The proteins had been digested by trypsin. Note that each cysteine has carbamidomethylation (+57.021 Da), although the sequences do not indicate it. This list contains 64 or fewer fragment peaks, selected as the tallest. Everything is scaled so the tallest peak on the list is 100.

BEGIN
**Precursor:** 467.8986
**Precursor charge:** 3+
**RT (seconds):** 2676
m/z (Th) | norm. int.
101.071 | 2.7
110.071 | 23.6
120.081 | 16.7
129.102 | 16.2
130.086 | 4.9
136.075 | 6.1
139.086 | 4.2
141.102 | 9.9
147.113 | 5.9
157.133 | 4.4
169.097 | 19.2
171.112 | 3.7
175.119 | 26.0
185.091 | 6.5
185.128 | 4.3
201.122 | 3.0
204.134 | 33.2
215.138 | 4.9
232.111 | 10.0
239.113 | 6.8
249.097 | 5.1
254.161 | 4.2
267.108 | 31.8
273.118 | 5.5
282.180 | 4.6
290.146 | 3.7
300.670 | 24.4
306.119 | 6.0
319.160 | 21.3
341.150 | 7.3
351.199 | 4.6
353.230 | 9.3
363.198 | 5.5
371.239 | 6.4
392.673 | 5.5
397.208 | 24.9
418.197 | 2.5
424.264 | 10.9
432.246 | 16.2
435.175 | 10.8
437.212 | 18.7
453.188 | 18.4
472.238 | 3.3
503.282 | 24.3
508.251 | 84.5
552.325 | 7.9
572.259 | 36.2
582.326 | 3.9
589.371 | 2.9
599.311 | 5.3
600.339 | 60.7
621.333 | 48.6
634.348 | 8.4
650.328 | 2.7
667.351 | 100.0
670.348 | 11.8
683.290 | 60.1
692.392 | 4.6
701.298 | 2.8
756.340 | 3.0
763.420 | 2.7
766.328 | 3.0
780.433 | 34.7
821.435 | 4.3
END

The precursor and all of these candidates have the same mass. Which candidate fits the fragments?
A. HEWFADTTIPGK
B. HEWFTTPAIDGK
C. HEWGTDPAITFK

Candidate B: HEWFTTPAIDGK. Per candidate, the matched b and y ions number 4 for A, 11 for B and 3 for C.

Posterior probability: 0.99
Fragment ions:
ion	m/z
y6+	600.34
b5-H2O+	683.29
y2+	204.13
b2+	267.11
int. PAID	397.21
y6++	300.67
y5+	503.28
imm H	110.07
y3+	319.16
b3+	453.19
imm F	120.08
y4+	432.25
y1-H2O+	129.10
b3-H2O+	435.18
a2+	239.11
y1+	147.11
b6-H2O++	392.67
b2-H2O+	249.10
y1-NH3+	130.09
y7++	351.20
int. PAI	282.18
y6-H2O+	582.33
b5+	701.30
Apparently also in the isolation window: RPVAQDLIAFDR (3+, m/z 467.59): y1+ 175.12, b2+ 254.16, y2+ 290.15, b3+ 353.23, b4+ 424.26, y3+ 437.21, y4+ 508.25, b5+ 552.33, y5+ 621.33, b6+ 667.35, b7+ 780.43